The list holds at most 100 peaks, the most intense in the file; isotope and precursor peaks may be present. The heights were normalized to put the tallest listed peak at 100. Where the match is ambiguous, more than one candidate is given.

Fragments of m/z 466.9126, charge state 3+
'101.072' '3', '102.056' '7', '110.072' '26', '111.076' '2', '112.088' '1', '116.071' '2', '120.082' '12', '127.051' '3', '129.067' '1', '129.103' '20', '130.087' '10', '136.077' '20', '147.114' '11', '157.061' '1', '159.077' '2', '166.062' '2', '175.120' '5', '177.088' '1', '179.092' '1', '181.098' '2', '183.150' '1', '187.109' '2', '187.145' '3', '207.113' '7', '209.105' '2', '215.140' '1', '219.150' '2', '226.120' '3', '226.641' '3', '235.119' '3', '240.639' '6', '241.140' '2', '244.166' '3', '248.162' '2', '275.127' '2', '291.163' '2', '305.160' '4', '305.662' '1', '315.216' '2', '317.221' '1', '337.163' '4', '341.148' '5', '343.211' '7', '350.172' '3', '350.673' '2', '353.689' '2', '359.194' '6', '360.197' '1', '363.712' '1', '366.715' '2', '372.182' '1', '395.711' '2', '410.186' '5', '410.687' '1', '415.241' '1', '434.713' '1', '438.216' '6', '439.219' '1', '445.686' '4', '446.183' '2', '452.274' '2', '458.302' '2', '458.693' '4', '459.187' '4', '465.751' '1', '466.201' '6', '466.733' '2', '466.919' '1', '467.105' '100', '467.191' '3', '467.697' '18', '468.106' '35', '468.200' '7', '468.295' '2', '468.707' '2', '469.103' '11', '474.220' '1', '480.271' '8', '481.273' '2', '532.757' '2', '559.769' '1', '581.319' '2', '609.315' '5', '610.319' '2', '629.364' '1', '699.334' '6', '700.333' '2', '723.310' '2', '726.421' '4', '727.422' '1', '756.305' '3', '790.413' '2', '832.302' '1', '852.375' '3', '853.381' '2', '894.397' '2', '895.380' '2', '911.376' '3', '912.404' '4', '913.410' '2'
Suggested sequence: RSVHEPM(+15.99)QTGLK (99%)
Molecular formula: C58H99N19O19S; Error: +5.3 ppm; Matched intensity: 28%; Backbone bonds with an ion: 6 of 11; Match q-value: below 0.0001; Measured neutral mass: 1397.716 Da; Order not shown by the fragments: R1-V3, M7-T9, G10-L11
What each peak is:
147.114 y1 +K
317.221 y3 +GL
790.413 y7
395.711 y7²⁺
343.211 b3 +RSV
480.271 b4 +H
240.639 b4²⁺
609.315 b5 +E
305.160 b5²⁺
353.689 b6²⁺ +P
129.103 y1-H2O
130.087 y1-NH3
629.364 y6-CH4SO
726.421 y7-CH4SO
363.712 y7-CH4SO²⁺
532.757 b9-H2O²⁺
315.216 a3
452.274 a4
581.319 a5
101.072 Imm-Q
102.056 Imm-E
110.072 Imm-H
112.088 Imm-R-NH3
111.076 Imm-H iso1
241.140 b4²⁺ iso1
305.662 b5²⁺ iso1
481.273 b4 iso1
610.319 b5 iso1
727.422 y7-CH4SO iso1

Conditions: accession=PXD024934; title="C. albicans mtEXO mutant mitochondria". Taxon: Candida albicans. Recorded for this sample: material: isolated mitochondria; extract: FASP trypsin digest. Enzyme: trypsin. The peptide ions were fragmented by HCD; the mass spectrometer was LTQ Orbitrap Elite.